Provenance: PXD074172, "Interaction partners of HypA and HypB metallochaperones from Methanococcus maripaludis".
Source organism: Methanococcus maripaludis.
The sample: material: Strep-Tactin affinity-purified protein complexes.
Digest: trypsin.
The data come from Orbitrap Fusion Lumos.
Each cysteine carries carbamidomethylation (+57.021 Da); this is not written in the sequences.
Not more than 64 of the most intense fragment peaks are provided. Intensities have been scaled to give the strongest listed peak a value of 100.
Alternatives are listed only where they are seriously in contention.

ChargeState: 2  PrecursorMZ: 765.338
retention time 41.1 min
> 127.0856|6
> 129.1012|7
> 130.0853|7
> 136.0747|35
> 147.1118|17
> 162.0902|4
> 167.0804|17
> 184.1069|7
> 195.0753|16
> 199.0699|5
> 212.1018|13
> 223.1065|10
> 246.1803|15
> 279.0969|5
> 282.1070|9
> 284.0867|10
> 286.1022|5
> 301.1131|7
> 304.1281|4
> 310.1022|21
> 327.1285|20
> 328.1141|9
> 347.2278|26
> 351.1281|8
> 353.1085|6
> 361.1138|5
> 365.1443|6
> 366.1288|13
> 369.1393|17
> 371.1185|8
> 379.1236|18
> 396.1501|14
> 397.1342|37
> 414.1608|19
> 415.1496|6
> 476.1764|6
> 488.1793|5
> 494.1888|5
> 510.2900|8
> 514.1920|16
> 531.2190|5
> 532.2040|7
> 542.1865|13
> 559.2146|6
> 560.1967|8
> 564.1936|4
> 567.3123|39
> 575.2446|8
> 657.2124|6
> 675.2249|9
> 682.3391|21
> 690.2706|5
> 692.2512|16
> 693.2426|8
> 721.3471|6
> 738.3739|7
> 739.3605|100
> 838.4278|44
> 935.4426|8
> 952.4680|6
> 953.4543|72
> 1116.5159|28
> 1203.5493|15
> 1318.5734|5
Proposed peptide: [+26.0157]-EGDSYDIGNGYSVK
Conf.: outside chance, 30%
Other possibilities: none
Measured neutral mass: 1528.661 Da
Fragment annotation:
129.1012,y(1)-H2O
130.0853,y(1)-NH3
136.0747,imm Y
147.1118,y(1)
195.0753,b(2)-H2O
246.1803,y(2)
310.1022,b(3)-H2O
328.1141,b(3)
366.1288,DSY internal
397.1342,b(4)-H2O
415.1496,b(4)
560.1967,b(5)-H2O
675.2249,b(6)-H2O
693.2426,b(6)
935.4426,y(9)-NH3
952.4680,y(9)